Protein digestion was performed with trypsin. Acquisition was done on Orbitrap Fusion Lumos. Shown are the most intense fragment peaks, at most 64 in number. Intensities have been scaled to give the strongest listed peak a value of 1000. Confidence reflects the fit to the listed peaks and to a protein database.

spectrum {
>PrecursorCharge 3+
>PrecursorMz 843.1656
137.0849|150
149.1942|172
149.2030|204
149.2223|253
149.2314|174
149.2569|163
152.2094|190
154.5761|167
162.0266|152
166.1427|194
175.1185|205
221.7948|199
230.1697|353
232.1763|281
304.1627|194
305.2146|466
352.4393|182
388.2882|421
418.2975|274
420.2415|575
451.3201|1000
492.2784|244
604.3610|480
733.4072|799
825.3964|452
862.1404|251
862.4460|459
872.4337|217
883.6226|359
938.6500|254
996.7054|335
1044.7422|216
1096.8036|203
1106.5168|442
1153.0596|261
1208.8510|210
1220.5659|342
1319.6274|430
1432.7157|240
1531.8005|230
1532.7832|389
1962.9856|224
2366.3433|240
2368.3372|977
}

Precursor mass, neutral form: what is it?
2526.475 Da [(m/z − 1.00728) × 3].

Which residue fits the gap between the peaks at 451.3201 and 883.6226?
The match is lysine (K) with a TMTpro tag: gap 432.3025, residue mass 432.3021.

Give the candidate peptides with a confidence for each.
(tmtpro)-DALEEEDNVLVLK(tmtpro)K(tmtpro)
ID confidence: very high

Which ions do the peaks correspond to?
451.3201: y1, 733.4072: b4, 420.2415: b1, 604.3610: b3, 305.2146: tag ion, 862.4460: b5, 1106.5168: b7, 1319.6274: b9, 883.6226: y2, 1220.5659: b8, 996.7054: y3, 1432.7157: b10, 1208.8510: y5

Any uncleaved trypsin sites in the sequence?
The chain stayed uncut after K13, which makes 1.

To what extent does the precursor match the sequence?
That is an error of +0.9 ppm, since the calculated m/z is 843.1648.

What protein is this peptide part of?
Protein disulfide-isomerase (P4hb, P09103), residues 20 to 33.

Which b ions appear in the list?
b1, b3, b4, b5, b7, b8, b9 and b10.